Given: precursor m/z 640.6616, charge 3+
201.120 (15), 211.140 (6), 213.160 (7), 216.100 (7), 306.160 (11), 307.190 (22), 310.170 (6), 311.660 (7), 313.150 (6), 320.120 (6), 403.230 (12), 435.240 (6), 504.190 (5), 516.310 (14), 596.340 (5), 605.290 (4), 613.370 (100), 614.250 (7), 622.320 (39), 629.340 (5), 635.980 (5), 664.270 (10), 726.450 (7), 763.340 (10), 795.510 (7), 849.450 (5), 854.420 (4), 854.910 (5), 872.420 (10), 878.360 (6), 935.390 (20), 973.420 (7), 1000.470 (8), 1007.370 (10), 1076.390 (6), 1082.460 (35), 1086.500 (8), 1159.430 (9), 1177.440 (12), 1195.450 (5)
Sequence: VLPTVHYNM(ox)GGIPTNYK 55%
Fragment matches:
622.32 → y5
213.16 → b2
311.66 → y5++
310.17 → y2
849.45 → y8
854.42 → y15++
605.29 → y5-NH3

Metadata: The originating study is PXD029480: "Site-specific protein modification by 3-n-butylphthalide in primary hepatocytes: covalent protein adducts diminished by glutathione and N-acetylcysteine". Material from Rattus norvegicus was analysed. Peptides were generated by digestion with trypsin. Recorded on Q Exactive HF-X.